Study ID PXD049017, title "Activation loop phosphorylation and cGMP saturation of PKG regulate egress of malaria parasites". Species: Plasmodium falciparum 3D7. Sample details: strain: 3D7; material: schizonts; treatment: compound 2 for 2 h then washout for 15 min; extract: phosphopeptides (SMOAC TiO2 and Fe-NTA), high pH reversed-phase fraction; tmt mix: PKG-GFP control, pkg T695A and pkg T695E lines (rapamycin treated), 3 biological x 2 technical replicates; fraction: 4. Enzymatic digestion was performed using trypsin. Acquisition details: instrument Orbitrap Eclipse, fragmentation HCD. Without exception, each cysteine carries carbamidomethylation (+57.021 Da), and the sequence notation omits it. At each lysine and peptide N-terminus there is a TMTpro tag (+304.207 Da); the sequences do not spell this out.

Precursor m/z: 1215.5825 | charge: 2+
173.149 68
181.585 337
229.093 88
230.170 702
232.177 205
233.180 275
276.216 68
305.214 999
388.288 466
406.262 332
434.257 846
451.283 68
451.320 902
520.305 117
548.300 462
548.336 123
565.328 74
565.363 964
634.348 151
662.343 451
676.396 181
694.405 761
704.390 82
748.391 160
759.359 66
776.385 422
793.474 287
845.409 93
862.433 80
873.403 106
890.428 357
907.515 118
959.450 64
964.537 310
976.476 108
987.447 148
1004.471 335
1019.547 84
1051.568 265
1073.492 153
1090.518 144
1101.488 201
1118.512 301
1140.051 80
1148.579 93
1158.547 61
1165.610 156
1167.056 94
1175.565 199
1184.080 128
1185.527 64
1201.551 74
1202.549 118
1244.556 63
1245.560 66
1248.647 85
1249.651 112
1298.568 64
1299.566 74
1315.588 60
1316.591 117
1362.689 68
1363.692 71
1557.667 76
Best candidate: ENNNNNNM(+15.99)NSGNVENK
Est. probability: 0.99
Modifications: oxidation on M8
Calculated mass: 2429.1487 Da
Mass error: +0.7 ppm
Cleavages seen: 15 of 15
From protein: carbamoyl-phosphate synthase (ammonia) (PF3D7_1308200, Q8IEN3)
Position in protein: 1280-1295
Assignments: y1 = 451.320, y2 = 565.363, y3 = 694.405, y4 = 793.474, y5 = 907.515, y6 = 964.537, y7 = 1051.568, y8 = 1165.610, b1 = 434.257, b2 = 548.300, b3 = 662.343, b4 = 776.385, b5 = 890.428, b6 = 1004.471, b7 = 1118.512, y2-NH3 = 548.336, y3-H2O = 676.396, y8-NH3 = 1148.579, y9-CH4SO = 1248.647, y10-CH4SO = 1362.689, b4-NH3 = 759.359, b5-NH3 = 873.403, b6-NH3 = 987.447, b7-NH3 = 1101.488, b8-CH4SO = 1201.551, b9-CH4SO = 1315.588, a1 = 406.262, a2 = 520.305, a3 = 634.348, a4 = 748.391, a5 = 862.433, a6 = 976.476, a7 = 1090.518, internal NN = 229.093, tag ion = 305.214, y9-CH4SO iso1 = 1249.651, y10-CH4SO iso1 = 1363.692